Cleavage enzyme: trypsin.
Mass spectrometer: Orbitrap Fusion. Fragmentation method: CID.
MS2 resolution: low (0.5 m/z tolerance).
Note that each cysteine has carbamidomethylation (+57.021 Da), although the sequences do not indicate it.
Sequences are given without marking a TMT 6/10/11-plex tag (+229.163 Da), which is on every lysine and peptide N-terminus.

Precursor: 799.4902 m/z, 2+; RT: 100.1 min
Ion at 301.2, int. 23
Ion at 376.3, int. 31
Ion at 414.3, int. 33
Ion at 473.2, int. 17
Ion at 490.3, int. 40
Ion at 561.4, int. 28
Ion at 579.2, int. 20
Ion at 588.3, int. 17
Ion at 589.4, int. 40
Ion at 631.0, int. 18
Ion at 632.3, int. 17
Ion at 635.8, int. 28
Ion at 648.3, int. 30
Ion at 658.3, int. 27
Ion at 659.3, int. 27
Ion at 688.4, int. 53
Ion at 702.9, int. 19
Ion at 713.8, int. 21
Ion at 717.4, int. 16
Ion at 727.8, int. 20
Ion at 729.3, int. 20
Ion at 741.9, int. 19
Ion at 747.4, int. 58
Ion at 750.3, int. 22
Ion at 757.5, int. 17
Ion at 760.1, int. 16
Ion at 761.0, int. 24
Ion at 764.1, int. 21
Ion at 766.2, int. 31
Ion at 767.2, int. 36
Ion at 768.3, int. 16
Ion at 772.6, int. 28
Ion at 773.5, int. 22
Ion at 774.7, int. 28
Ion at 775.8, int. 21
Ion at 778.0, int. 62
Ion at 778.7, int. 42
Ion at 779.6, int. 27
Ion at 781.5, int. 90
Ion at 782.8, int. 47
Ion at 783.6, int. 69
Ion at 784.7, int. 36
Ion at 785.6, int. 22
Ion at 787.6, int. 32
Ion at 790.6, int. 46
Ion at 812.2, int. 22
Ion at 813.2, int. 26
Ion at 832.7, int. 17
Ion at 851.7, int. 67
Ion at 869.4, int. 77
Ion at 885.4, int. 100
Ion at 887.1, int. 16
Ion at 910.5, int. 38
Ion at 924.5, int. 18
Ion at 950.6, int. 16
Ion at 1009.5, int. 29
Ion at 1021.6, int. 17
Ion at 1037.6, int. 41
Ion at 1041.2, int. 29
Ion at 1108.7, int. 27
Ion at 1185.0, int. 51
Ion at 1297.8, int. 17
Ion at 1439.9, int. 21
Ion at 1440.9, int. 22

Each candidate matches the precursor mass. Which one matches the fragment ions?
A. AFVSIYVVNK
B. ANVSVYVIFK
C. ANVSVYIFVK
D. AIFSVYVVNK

AIFSVYVVNK, candidate D.

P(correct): 99%
Ions assigned: 376.3: y1+, 490.3: y2+, 589.4: y3+, 688.4: y4+, 851.7: y5+, 950.6: y6+, 1037.6: y7+, 1297.8: y9+, 301.2: b1+, 414.3: b2+, 561.4: b3+, 648.3: b4+, 747.4: b5+, 910.5: b6+, 1009.5: b7+, 1108.7: b8+, 473.2: y2-NH3+, 790.6: precursor-H2O++